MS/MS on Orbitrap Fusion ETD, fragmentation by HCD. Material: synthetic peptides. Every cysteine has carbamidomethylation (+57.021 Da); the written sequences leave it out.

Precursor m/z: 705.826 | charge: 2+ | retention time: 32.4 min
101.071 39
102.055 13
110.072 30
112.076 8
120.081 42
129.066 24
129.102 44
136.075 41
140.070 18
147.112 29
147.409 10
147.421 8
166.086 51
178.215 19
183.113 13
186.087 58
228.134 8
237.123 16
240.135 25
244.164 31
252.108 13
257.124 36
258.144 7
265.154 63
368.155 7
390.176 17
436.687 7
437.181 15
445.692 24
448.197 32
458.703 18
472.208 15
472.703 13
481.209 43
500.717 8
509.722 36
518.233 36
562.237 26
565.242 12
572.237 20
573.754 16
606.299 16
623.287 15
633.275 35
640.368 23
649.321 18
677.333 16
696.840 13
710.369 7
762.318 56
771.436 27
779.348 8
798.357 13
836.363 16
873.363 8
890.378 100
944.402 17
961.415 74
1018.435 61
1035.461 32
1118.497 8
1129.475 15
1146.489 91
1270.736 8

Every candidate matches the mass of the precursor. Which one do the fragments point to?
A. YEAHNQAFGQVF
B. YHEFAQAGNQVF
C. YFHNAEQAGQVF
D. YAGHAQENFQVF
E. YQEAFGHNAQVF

The peptide is YFHNAEQAGQVF (C).

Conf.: 0.99
Peak identities: 166.09 y1, 265.15 y2, 448.20 b3, 562.24 b4, 633.28 b5, 762.32 b6, 890.38 b7, 445.69 b7++, 961.42 b8, 481.21 b8++, 1018.44 b9, 509.72 b9++, 1146.49 b10, 573.75 b10++, 623.29 b11++, 436.69 b7-H2O++, 437.18 b7-NH3++, 472.21 b8-H2O++, 472.70 b8-NH3++, 500.72 b9-H2O++, 1129.48 b10-NH3, 565.24 b10-NH3++, 1118.50 a10, 129.07 int(AG), 186.09 int(NA), 228.13 int(QV), 252.11 int(HN), 257.12 int(QAG), 101.07 immonium Q, 102.06 immonium E, 110.07 immonium H, 120.08 immonium F, 136.08 immonium Y